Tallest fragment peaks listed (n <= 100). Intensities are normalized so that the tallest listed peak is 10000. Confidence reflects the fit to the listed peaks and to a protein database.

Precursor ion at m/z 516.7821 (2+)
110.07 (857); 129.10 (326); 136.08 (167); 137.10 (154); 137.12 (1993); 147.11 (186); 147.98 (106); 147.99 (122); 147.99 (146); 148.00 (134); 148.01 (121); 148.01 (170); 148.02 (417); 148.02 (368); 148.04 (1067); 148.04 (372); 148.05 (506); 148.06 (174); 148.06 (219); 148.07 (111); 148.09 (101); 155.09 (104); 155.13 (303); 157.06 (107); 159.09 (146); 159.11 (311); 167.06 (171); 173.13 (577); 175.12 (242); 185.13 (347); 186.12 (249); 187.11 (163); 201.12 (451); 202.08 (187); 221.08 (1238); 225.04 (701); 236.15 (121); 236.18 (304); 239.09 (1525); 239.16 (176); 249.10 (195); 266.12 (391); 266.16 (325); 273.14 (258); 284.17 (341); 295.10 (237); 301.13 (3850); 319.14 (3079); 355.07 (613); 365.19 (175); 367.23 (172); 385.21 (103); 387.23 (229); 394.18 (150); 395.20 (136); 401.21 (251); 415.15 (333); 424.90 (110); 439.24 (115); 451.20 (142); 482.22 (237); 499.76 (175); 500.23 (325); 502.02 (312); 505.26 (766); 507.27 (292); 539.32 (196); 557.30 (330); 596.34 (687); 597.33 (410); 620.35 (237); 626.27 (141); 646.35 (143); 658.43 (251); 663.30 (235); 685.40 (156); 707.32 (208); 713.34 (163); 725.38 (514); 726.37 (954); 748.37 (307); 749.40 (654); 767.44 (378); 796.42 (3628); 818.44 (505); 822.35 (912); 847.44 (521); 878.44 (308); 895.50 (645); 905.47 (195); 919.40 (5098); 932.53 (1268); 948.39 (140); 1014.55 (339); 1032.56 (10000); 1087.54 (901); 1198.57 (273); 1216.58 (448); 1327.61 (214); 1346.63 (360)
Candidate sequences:
1) HQQLLEEK(+8.01), good
Modifications: a heavy SILAC label on K8
Molecular formula: C38[13C]6H73N11[15N]2O15
Matched intensity: 29%
Backbone bonds with an ion: 7 of 7
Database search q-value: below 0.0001
From protein: Myosin-10 (MYH10, P35580)
Measured neutral mass: 1031.550 Da
Assigned peaks:
imm(H)	110.07
y1-H2O	137.12
y1	155.13
b2-NH3	249.10
b2	266.12
y2-H2O	266.16
y2	284.17
b3	394.18
y3-H2O	395.20
y7-H2O++	439.24
b4	507.27
b5	620.35
b6	749.40
y6	767.44
b7	878.44
y7	895.50
precursor	1032.56

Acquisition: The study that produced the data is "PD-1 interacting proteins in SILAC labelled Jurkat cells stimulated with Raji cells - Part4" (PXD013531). This sample is of Homo sapiens origin. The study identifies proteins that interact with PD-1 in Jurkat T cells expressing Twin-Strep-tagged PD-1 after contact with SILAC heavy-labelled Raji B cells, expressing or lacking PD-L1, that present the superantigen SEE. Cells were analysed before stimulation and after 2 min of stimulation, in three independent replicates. Sample details: strain: Jurkat T cells with heavy-labelled Raji B cells; material: PD-1-OST affinity-purified complexes from cell lysate; extract: Strep-Tactin affinity purification. Proteins were proteolysed with trypsin. Spectrometer: Orbitrap Fusion Lumos. Charge deconvolution was applied to those fragments whose charge was readable.